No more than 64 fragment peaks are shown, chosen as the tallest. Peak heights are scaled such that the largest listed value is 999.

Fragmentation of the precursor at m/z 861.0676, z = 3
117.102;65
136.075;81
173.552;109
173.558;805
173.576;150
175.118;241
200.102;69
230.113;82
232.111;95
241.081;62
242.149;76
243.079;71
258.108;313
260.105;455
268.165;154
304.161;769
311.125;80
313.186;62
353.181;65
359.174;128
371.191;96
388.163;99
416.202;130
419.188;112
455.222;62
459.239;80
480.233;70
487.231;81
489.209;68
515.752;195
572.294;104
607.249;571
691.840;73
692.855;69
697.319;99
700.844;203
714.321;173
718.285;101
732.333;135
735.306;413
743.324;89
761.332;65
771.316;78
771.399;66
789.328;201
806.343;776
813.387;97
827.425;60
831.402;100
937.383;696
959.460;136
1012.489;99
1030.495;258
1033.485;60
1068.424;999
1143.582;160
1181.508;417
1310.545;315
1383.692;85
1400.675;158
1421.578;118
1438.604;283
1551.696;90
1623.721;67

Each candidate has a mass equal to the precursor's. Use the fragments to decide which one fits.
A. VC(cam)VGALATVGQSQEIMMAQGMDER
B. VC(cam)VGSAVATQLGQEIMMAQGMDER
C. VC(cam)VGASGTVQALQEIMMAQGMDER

(C)

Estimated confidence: 0.99
Annotated peaks:
175.118	y1+
200.102	internal QA
230.113	internal QE-CO
232.111	a2+
242.149	internal LQ
258.108	internal QE
260.105	b2+
304.161	y2+
313.186	internal QAL
353.181	internal LQE-H2O
359.174	b3+
371.191	internal LQE
388.163	internal C(cam)VGA
419.188	y3+
459.239	a5+
487.231	b5+
607.249	y5+
714.321	b8-H2O+
718.285	y6-NH3+
732.333	b8+
735.306	y6+
806.343	y7+
813.387	b9-H2O+
831.402	b9+
937.383	y8+
959.460	b10+
1012.489	b11-H2O+
1030.495	b11+
1068.424	y9+
1143.582	b12+
1181.508	y10+
1310.545	y11+
1400.675	b14+
1421.578	y12-NH3+
1438.604	y12+
1551.696	y13+